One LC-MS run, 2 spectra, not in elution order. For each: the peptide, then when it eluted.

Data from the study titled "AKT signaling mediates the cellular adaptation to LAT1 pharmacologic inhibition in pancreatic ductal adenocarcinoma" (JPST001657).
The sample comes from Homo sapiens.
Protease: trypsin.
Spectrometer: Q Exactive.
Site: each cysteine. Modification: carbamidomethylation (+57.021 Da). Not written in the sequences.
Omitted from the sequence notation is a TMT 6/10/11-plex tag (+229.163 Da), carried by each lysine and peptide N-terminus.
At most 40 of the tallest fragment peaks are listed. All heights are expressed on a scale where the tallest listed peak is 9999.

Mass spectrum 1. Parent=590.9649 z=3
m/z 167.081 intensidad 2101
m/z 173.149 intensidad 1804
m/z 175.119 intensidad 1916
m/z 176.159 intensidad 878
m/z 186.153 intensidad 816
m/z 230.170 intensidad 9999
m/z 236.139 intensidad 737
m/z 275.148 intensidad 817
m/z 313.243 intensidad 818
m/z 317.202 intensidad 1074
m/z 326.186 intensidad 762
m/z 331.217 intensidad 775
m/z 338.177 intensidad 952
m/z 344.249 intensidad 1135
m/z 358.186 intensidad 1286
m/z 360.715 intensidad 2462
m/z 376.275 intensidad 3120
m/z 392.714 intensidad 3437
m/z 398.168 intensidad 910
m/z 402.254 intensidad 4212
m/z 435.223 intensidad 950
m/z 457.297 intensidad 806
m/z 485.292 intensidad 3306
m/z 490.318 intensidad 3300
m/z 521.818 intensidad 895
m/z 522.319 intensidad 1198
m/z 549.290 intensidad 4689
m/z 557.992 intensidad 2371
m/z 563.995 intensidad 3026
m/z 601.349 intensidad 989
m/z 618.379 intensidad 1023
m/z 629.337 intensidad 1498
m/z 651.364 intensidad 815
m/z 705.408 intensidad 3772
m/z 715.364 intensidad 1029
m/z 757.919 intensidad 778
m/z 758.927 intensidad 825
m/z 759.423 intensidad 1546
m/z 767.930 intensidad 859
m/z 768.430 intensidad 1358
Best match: TAM[Oxidation]PS[Phospho]PGVSQNK (very strong, 99%)
Peak labels:
230.170	whole tag
331.217	b1
376.275	y1
402.254	b2
485.292	b3-CH4SO
490.318	y2
549.290	b3
601.349	y3-NH3
618.379	y3
705.408	y4
715.364	b5-H3PO4
RT: 44.4 min

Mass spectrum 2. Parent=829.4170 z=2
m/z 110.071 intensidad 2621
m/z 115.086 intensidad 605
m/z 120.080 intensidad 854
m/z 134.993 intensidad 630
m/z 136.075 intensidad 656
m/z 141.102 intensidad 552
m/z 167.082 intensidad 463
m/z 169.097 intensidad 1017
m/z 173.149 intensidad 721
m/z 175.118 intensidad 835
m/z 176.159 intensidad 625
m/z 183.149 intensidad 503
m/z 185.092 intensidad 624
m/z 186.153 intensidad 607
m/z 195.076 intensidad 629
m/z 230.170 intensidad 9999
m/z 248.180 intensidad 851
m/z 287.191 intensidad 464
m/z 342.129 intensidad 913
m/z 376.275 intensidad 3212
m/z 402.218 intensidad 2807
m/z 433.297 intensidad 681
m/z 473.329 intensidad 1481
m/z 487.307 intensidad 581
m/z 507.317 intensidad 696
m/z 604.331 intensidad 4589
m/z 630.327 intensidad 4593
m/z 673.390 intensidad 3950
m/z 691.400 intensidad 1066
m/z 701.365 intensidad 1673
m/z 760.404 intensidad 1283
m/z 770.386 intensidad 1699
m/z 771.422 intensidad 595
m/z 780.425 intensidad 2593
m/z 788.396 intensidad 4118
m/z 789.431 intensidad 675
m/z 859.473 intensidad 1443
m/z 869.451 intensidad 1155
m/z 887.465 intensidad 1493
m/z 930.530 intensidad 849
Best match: GDLDASVPS[Phospho]MK (very strong, 99%)
Peak labels:
230.170	whole tag
287.191	b1
376.275	y1
402.218	b2
487.307	a3
507.317	y2
630.327	b4
673.390	y4-H3PO4
701.365	b5
760.404	a6
770.386	b6-H2O
780.425	precursor-H3PO4^2
788.396	b6
859.473	a7
869.451	b7-H2O
887.465	b7
930.530	y7-H3PO4
RT: 66.9 min